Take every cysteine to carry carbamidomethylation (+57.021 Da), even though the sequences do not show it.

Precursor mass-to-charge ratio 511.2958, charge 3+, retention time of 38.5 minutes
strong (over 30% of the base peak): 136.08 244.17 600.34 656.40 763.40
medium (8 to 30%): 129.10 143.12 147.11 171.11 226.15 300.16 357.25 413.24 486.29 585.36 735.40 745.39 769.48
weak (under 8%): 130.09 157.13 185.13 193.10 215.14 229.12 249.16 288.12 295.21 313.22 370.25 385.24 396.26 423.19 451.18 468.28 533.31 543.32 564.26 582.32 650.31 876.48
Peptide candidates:
* KAITEGYIAVELPK (99%)
Modifications: none | Molecular formula: C71H118N16O21 | Error: -0.1 ppm | Neutral mass: 1530.866 Da | Order not shown by the fragments: K1-I3, T4-E5
Fragment ions:
  244.17 y2+
  136.08 imm(Y)
  656.40 y6+
  763.40 b7+
  600.34 b6+
  300.16 AVE internal
  585.36 y5+
  171.11 AV internal
  357.25 y3+
  486.29 y4+
  129.10 y1-H2O+
  226.15 y2-H2O+
  143.12 AV-CO internal
  147.11 y1+
  735.40 a7+
  413.24 IAVE internal
  769.48 y7+
  745.39 b7-H2O+
  229.12 VE internal
  582.32 b6-H2O+
  313.22 b3+
  185.13 AI internal
  876.48 b8+
  157.13 AI-CO internal
  468.28 y4-H2O+
  451.18 TEGY internal
  543.32 b5+
  396.26 b4-H2O+
  288.12 TEG internal
  295.21 b3-H2O+
  215.14 IT internal
  130.09 y1-NH3+
  385.24 y7++

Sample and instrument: Sample details: run type: standard. The fragments were produced by HCD. These are synthetic peptides, not a digest.